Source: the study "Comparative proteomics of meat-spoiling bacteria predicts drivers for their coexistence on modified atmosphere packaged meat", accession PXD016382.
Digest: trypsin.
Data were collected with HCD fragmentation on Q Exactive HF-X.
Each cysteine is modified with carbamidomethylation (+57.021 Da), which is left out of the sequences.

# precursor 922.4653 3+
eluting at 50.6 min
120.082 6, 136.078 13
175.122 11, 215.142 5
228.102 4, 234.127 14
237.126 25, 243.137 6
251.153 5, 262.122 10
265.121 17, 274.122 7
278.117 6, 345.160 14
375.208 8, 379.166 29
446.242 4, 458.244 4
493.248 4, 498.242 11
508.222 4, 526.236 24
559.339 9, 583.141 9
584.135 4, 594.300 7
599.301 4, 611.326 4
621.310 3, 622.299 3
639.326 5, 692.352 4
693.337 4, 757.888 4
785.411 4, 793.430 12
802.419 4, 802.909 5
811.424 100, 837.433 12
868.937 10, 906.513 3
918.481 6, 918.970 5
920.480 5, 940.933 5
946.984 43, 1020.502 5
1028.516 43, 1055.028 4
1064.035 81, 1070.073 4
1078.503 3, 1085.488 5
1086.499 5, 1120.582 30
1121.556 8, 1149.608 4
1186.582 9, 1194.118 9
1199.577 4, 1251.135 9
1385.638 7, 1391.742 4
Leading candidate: TYNFIAYGVDPTTEKIDYDEVRR
Confidence: 0.99
Calculated mass: 2764.3344 Da
Error: +14.3 ppm
Matched intensity: 76%
Protein: Serine hydroxymethyltransferase (glyA, A0AAW9JP78)
Stretches of unproven order: T1-Y2, P11-D17, Y18-D19, E20-R22
What each peak is:
- Imm-F, 120.082
- Imm-Y, 136.078
- y1+, 175.122
- internal NF-CO, 234.127
- a2+, 237.126
- internal NF, 262.122
- b2+, 265.121
- internal YN, 278.117
- internal NFI, 375.208
- b3+, 379.166
- a4+, 498.242
- b4-H2O+, 508.222
- b4+, 526.236
- y4+, 559.339
- a5+, 611.326
- b5-H2O+, 621.310
- b5-NH3+, 622.299
- b5+, 639.326
- b6-H2O+, 692.352
- b6-NH3+, 693.337
- y13-H2O++, 802.419
- y13-NH3++, 802.909
- y13++, 811.424
- y6+, 837.433
- y14++, 868.937
- y15++, 918.481
- y16++, 946.984
- y17++, 1028.516
- y18-H2O++, 1055.028
- y18++, 1064.035
- y19++, 1120.582
- y20++, 1194.118
- y21++, 1251.135